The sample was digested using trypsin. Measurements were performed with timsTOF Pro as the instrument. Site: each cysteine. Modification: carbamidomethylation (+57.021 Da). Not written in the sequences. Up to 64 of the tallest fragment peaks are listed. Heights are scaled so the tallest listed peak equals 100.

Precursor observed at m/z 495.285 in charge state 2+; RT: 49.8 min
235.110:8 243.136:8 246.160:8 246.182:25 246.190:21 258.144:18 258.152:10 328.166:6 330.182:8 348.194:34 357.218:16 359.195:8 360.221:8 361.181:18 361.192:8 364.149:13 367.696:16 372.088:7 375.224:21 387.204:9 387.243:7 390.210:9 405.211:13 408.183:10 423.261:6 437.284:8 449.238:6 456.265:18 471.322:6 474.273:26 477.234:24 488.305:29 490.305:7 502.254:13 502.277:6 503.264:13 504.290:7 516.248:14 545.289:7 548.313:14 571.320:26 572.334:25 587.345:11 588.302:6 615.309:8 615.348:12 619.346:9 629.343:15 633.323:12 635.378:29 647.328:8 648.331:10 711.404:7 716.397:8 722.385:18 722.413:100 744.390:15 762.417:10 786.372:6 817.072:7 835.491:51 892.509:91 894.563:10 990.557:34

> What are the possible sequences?
PGISFLEVK, 0.99

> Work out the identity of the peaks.
246.18 -> y_2, 258.14 -> int GIS, 330.18 -> int ISF-H2O, 348.19 -> int ISF, 357.22 -> y_3-H2O, 375.22 -> y_3, 405.21 -> int GISF, 477.23 -> int SFLE, 488.31 -> y_4, 615.35 -> b_6, 635.38 -> y_5, 716.40 -> a_7, 722.41 -> y_6, 744.39 -> b_7, 835.49 -> y_7, 892.51 -> y_8

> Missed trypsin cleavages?
Zero.